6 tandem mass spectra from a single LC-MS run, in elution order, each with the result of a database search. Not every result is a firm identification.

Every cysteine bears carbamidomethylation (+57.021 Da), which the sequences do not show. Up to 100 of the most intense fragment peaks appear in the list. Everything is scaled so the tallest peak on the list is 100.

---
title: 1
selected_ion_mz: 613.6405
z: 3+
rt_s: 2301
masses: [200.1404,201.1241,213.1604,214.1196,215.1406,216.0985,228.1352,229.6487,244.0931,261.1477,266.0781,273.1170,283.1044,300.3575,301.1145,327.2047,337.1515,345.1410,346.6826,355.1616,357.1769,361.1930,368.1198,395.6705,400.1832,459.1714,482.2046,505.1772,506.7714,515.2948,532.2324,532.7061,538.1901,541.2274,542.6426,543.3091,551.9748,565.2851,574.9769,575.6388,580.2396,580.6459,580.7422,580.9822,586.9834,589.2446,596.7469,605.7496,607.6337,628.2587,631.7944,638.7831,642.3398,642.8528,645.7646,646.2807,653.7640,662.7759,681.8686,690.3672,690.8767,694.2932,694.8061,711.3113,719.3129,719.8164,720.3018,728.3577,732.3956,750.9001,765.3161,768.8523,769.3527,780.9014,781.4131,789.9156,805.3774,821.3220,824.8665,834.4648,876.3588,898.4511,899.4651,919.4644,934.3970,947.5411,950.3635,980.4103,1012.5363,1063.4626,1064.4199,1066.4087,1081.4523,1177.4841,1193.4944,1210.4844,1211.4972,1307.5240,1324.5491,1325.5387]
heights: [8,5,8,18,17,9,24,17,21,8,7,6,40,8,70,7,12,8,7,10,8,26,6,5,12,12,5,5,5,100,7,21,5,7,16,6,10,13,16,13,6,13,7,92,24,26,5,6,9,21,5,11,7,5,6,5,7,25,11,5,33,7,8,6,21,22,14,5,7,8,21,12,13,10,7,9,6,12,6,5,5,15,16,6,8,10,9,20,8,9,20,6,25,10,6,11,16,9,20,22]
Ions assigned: 229.65 (y(3)++ +R(+6.02)DR(+6.02)), 642.34 (y(10)++), 690.88 (y(11)++ +P), 459.17 (b(3) +DR(+6.02)T(+79.97)), 395.67 (b(6)++ +PPH), 919.46 (y(7)-NH3), 681.87 (y(11)-H2O++), 732.40 (y(12)-H3PO4++), 361.19 (b(3)-H3PO4), 346.68 (b(6)-H3PO4++), 780.90 (b(13)-H3PO4++), 580.98 (p-H3PO4+++), 607.63 (p-H2O+++)
ID: DR(+6.02)T(+79.97)PPHLLYSDR(+6.02)DR(+6.02)
ID confidence: 0.75
Lower-ranked matches: another sequence or form (0.25)
Neutral mass: 1837.900 Da

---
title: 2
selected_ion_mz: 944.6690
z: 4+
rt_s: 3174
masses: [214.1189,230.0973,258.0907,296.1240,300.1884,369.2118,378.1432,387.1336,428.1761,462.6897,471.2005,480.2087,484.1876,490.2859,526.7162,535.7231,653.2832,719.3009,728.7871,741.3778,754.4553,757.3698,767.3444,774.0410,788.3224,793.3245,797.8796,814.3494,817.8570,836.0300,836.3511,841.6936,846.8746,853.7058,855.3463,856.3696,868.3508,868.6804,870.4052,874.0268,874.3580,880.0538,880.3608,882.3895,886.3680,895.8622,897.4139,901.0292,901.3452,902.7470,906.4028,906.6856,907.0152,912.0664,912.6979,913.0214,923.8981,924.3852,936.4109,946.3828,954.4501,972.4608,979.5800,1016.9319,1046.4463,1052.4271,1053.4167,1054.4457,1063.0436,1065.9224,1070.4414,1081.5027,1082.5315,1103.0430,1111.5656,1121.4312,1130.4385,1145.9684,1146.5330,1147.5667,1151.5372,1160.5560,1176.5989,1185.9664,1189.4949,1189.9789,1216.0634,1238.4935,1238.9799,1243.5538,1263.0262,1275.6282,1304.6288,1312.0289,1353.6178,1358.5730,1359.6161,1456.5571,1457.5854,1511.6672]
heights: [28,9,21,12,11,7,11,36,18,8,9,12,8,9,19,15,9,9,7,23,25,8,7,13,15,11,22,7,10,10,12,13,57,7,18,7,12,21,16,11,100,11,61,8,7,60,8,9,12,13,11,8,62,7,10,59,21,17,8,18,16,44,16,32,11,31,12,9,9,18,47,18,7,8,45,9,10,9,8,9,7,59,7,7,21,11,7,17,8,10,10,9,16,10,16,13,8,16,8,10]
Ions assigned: 754.46 (y(6)), 979.58 (y(8) +PQ), 490.29 (y(8)++), 1160.56 (y(21)++), 774.04 (y(21)+++), 870.41 (y(23)+++ +CE), 1353.62 (y(24)++ +P), 902.75 (y(24)+++), 300.19 (b(2) +R(+6.02)H), 653.28 (b(5) +S(+79.97)SV), 855.35 (b(7) +SD), 428.18 (b(7)++), 1070.44 (b(9) +SQ), 535.72 (b(9)++), 1456.56 (b(12) +PCE), 728.79 (b(12)++), 853.71 (b(23)+++), 1063.04 (y(20)-H3PO4++), 1111.57 (y(21)-H3PO4++), 1151.54 (y(21)-H2O++), 1216.06 (y(22)-H2O++), 1304.63 (y(24)-H3PO4++), 369.21 (b(3)-H3PO4), 757.37 (b(7)-H3PO4), 462.69 (b(8)-H2O++), 972.46 (b(9)-H3PO4), 1052.43 (b(9)-H2O), 1053.42 (b(9)-NH3), 526.72 (b(9)-H2O++), 1358.57 (b(12)-H3PO4), 387.13 (int. PCE), 484.19 (int. PCEP)
ID: R(+6.02)HS(+79.97)SVSDSQPCEPPSVGTEYSQGAS(+79.97)PQPQHQLK(+4.03)
ID confidence: 0.35
Lower-ranked matches: R(+6.02)HSS(+79.97)VSDSQPCEPPSVGTEYSQGAS(+79.97)PQPQHQLK(+4.03) (0.10); R(+6.02)HS(+79.97)SVSDSQPCEPPSVGTEYS(+79.97)QGASPQPQHQLK(+4.03) (0.10); R(+6.02)HS(+79.97)SVSDSQPCEPPS(+79.97)VGTEYSQGASPQPQHQLK(+4.03) (0.10); another sequence or form (0.35)
Positional isomers that this scan does not fully resolve.
Neutral mass: 3774.647 Da

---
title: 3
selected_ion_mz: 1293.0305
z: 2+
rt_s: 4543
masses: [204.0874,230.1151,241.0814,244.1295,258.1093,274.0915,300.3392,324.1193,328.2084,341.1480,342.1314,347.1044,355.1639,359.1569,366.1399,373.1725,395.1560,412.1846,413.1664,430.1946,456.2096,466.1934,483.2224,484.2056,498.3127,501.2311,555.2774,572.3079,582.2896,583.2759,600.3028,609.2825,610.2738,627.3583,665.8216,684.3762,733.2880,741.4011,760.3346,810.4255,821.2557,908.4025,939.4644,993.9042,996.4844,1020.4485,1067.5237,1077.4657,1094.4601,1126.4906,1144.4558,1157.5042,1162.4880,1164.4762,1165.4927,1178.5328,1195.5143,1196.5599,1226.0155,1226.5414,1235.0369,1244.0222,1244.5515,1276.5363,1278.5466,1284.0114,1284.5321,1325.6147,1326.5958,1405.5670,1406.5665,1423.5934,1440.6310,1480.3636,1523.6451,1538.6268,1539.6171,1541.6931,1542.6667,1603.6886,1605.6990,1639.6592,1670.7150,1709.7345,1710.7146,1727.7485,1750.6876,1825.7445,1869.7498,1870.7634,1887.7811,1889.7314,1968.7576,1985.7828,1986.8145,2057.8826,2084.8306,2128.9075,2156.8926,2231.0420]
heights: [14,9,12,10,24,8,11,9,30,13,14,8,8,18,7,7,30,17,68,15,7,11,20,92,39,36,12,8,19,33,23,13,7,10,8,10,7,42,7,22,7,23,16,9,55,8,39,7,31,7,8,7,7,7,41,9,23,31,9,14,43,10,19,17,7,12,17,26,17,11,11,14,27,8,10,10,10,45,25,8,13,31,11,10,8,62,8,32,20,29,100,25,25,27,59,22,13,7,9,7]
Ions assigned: 328.21 (y(2) +FR(+6.02)), 498.31 (y(4) +GI), 627.36 (y(5) +E), 684.38 (y(6) +G), 741.40 (y(7) +G), 908.40 (y(8) +S(+79.97)), 1094.46 (y(10) +GE), 1165.49 (y(11) +A), 1423.59 (y(13) +EE), 1538.63 (y(14) +D), 1639.66 (y(15) +T), 1825.74 (y(17) +GE), 1985.78 (y(18) +C), 2084.83 (y(19) +V), 1164.48 (y(22)++ +TAA), 258.11 (b(2) +QE), 359.16 (b(3) +T), 430.19 (b(4) +A), 501.23 (b(5) +A), 600.30 (b(6) +V), 760.33 (b(7) +C), 1162.49 (b(11)), 810.43 (y(8)-H3PO4), 939.46 (y(9)-H3PO4), 996.48 (y(10)-H3PO4), 1067.52 (y(11)-H3PO4), 1196.56 (y(12)-H3PO4), 1276.54 (y(12)-H2O), 1325.61 (y(13)-H3PO4), 1405.57 (y(13)-H2O), 1406.57 (y(13)-NH3), 1440.63 (y(14)-H3PO4), 1541.69 (y(15)-H3PO4), 1670.72 (y(16)-H3PO4), 1750.69 (y(16)-H2O), 1727.75 (y(17)-H3PO4), 1887.78 (y(18)-H3PO4), 1968.76 (y(18)-NH3), 1986.81 (y(19)-H3PO4), 2057.88 (y(20)-H3PO4), 2128.91 (y(21)-H3PO4), 241.08 (b(2)-NH3), 341.15 (b(3)-H2O), 342.13 (b(3)-NH3), 412.18 (b(4)-H2O), 413.17 (b(4)-NH3), 483.22 (b(5)-H2O), 484.21 (b(5)-NH3), 582.29 (b(6)-H2O), 583.28 (b(6)-NH3), 1144.46 (b(11)-H2O), 230.12 (a(2)), 572.31 (a(6)), 1244.02 (p-H3PO4++), 1284.01 (p-H2O++), 1284.53 (p-NH3++), 244.13 (int. TAA), 347.10 (int. CGE), 373.17 (int. ETAA), 1539.62 (y(14) isotope)
ID: QETAAVCGETDEEAGES(+79.97)GGEGIFR(+6.02)
ID confidence: 0.99
Lower-ranked matches: none close
Molecular formula: C94[13C]6H156N29O47PS
Share of listed intensity explained: 74%
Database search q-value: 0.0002
From protein: Proline-rich protein 12 (PRR12, Q9ULL5)
Neutral mass: 2584.046 Da

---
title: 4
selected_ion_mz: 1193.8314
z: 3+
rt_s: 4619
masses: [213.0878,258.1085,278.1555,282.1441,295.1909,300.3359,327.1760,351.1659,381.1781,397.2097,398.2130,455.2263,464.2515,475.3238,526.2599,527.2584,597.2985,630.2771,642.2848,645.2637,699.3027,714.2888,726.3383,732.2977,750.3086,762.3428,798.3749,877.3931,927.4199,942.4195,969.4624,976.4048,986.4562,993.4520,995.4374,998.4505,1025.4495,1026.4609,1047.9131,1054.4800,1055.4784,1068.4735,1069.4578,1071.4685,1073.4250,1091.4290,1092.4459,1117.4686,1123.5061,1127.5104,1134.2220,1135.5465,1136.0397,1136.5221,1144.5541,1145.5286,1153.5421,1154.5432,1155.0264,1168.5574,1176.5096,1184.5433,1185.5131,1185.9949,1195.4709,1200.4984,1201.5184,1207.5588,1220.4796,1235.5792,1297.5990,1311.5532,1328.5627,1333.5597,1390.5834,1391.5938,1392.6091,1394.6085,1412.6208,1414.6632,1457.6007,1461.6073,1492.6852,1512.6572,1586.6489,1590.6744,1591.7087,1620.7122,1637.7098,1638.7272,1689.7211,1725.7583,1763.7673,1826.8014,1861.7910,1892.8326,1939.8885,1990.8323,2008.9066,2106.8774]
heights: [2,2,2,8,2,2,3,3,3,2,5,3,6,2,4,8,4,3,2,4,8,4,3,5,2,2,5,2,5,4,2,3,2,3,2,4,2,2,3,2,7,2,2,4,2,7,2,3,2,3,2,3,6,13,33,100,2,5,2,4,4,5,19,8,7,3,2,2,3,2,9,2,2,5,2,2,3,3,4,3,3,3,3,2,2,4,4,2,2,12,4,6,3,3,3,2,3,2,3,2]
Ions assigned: 295.19 (y(3) +GSK(+4.03)), 455.23 (y(4) +C), 526.26 (y(5) +A), 597.30 (y(6) +A), 726.34 (y(7) +E), 942.42 (y(9) +SE), 1071.47 (y(10) +E), 1200.50 (y(11) +E), 1328.56 (y(12) +Q), 1457.60 (y(13) +E), 1586.65 (y(14) +E), 630.28 (b(6)), 969.46 (b(9) +PLE), 1026.46 (b(10) +G), 1127.51 (b(11) +T), 1311.55 (y(12)-NH3)
ID: AATEQEPLEGTEQT(+79.97)LDAEEEQEESEEAACGSK(+4.03)
ID confidence: 0.65
Lower-ranked matches: AATEQEPLEGT(+79.97)EQTLDAEEEQEESEEAACGSK(+4.03) (0.20)
Positional isomers that this scan does not fully resolve.
From protein: Activator of basal transcription 1 (ABT1, Q9ULW3)
Neutral mass: 3578.472 Da

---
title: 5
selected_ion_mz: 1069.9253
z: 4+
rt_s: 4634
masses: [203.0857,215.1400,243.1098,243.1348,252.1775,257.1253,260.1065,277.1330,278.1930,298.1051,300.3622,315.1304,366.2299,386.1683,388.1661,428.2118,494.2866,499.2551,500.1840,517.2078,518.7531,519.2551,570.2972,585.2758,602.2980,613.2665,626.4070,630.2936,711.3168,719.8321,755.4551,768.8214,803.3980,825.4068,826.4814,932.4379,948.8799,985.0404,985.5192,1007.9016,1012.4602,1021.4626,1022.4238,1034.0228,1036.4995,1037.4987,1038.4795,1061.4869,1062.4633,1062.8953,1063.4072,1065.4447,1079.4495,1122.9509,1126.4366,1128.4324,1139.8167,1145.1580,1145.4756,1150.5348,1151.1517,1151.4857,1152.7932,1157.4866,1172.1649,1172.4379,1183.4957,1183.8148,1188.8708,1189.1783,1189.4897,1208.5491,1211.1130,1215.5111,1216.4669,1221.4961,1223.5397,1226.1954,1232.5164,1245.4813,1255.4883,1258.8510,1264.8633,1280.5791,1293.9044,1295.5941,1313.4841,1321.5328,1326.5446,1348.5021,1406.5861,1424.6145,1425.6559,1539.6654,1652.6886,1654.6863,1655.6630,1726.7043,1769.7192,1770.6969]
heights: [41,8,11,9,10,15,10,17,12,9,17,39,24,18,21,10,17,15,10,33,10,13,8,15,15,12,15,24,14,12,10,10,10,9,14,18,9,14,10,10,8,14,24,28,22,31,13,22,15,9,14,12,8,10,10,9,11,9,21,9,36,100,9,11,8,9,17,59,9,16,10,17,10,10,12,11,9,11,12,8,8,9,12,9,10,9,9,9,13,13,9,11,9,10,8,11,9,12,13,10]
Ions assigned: 366.23 (y(3) +SQK(+4.03)), 494.29 (y(4) +Q), 626.41 (y(5) +K(+4.03)), 755.46 (y(6) +E), 826.48 (y(7) +A), 1216.47 (y(30)+++), 203.09 (b(2) +MA), 260.11 (b(3) +G), 388.17 (b(4) +Q), 517.21 (b(5) +E), 630.29 (b(6) +I), 570.30 (y(10)-H3PO4++), 768.82 (y(13)-H3PO4++), 1063.41 (y(18)-H3PO4++), 500.18 (b(5)-NH3), 613.27 (b(6)-NH3), 602.30 (a(6)), 257.13 (int. AGQ), 315.13 (int. GQE), 386.17 (int. AGQE), 428.21 (int. GQEI)
ID: MAGQEIPEEGR(+6.02)EVEEFSEDDDEDDS(+79.97)DDS(+79.97)EAEK(+4.03)QSQK(+4.03)
ID confidence: 0.90
Lower-ranked matches: none close
Molecular formula: C157[13C]6H242[2H]8N44O84P2S
Share of listed intensity explained: 25%
From protein: WW domain-binding protein 11 (WBP11, Q9Y2W2)
Neutral mass: 4275.672 Da

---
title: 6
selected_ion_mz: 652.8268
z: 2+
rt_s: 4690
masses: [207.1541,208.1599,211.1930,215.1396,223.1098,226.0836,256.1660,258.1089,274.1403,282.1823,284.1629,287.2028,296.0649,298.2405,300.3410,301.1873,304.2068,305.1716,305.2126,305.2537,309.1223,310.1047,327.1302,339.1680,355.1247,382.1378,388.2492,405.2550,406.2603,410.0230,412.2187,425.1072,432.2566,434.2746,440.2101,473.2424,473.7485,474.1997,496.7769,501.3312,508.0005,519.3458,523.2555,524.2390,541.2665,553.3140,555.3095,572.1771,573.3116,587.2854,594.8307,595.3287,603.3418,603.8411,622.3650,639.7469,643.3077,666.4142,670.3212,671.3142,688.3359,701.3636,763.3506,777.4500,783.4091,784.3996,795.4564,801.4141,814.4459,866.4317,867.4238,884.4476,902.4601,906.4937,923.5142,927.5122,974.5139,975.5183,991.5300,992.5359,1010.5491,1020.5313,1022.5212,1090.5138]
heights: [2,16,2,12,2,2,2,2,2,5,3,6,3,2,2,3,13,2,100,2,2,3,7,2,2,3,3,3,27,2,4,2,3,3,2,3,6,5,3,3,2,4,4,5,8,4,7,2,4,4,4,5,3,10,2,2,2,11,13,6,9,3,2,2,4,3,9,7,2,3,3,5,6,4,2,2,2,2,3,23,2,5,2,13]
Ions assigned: 208.16 (y(2) +GK(+4.03)), 305.21 (y(3) +P), 406.26 (y(4) +T), 519.35 (y(5) +L), 666.41 (y(6) +F), 795.46 (y(7) +E), 923.51 (y(8) +Q), 1090.51 (y(9) +S(+79.97)), 215.14 (b(2) +TI), 382.14 (b(3) +S(+79.97)), 287.20 (y(3)-H2O), 388.25 (y(4)-H2O), 501.33 (y(5)-H2O), 777.45 (y(7)-H2O), 906.49 (y(8)-NH3), 992.54 (y(9)-H3PO4), 496.78 (y(9)-H3PO4++), 553.31 (y(10)-H3PO4++), 284.16 (b(3)-H3PO4), 412.22 (b(4)-H3PO4), 541.27 (b(5)-H3PO4), 688.34 (b(6)-H3PO4), 801.41 (b(7)-H3PO4), 902.46 (b(8)-H3PO4), 603.84 (p-H3PO4++), 258.11 (int. QE), 296.06 (int. S(+79.97)Q), 425.11 (int. S(+79.97)QE), 572.18 (int. S(+79.97)QEF)
ID: TIS(+79.97)QEFLTPGK(+4.03)
ID confidence: 0.99
Lower-ranked matches: none close
Molecular formula: C55H86[2H]4N13O21P
Share of listed intensity explained: 61%
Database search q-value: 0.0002
From protein: Nexilin (NEXN, Q0ZGT2)
Neutral mass: 1303.639 Da

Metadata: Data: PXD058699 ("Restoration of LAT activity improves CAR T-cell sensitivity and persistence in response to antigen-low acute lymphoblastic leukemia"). Sample source (organism): Homo sapiens. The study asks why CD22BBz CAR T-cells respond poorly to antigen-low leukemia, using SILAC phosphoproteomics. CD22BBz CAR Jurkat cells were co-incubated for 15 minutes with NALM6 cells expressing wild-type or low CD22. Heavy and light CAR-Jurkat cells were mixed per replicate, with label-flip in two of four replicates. Experimental condition: strain: Jurkat (CD22BBz CAR clone) co-incubated with NALM6; material: cells; time: 15 min co-incubation; extract: phosphopeptides (TiO2 and Fe-NTA enrichment); fraction: high pH fraction 6. The proteins underwent trypsin digestion. For these measurements the instrument was Q Exactive HF-X and fragmentation was done by HCD.